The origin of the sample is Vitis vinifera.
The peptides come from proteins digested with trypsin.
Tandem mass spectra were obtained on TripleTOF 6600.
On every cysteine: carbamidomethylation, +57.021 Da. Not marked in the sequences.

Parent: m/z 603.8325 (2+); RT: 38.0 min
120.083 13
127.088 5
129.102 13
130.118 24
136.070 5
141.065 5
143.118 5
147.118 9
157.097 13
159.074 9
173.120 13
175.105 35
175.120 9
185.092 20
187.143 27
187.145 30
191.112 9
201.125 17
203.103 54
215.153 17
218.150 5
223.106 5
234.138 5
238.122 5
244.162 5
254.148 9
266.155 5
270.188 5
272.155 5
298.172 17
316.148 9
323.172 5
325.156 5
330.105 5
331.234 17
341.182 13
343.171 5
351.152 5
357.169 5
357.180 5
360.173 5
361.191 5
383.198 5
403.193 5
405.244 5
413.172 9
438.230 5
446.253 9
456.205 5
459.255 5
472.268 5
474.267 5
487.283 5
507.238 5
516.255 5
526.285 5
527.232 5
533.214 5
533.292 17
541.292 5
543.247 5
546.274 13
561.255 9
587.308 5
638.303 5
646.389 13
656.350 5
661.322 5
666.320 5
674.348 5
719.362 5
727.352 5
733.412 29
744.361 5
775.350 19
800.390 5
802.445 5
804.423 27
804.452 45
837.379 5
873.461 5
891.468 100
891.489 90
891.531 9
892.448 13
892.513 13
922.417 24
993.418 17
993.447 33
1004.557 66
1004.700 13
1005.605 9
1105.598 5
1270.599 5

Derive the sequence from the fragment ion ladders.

A neutral mass of 1205.650 Da follows from the precursor at m/z 603.8325 with charge 2+.

For the y series, read from the C-terminus and start from water plus a proton (19.018):
y1 147.118: +128.100 = K
y2 218.150: +71.032 = A
y3 331.234: +113.084 = L/I
y4 446.253: +115.019 = D
y5 533.292: +87.039 = S
y6 646.389: +113.097 = L/I
y7 733.412: +87.023 = S
y8 804.452: +71.040 = A
y9 891.468: +87.016 = S
y10 1004.557: +113.089 = L/I
y11 1105.598: +101.041 = T
Step from the final y ion to the whole peptide (MH+): 101.06 = T

The b-ion series, read from the N-terminus, with a start of 1.007 (one proton):
b2 203.103: +202.096 = possibly A + M, or T + T (order not shown)
b? 474.267: +271.164 = a gap (residues unknown)

Matched peptide: TTISASISDLAK. Calculated mass: 1205.650 Da. The ladders do not distinguish L from I.

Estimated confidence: confident
Peak assignments: 891.468 = y9; 1004.557 = y10; 203.103 = b2; 804.452 = y8; 175.105 = a2; 733.412 = y7; 185.092 = b2-18; 201.125 = y2-17; 298.172 = b3-18; 331.234 = y3; 533.292 = y5; 129.102 = y1-18; 646.389 = y6; 147.118 = y1; 159.074 = SA internal; 316.148 = ISD internal; 446.253 = y4; 141.065 = SA-18 internal; 218.150 = y2; 474.267 = b5; 516.255 = y5-17; 656.350 = b7-18; 674.348 = b7; 873.461 = y9-18; 1105.598 = y11
Likely also present: TLAFNDGQWR, 2+, precursor 604.30. Ions: 175.120 = y1; 546.274 = y4; 775.350 = y6; 922.417 = y7; 993.447 = y8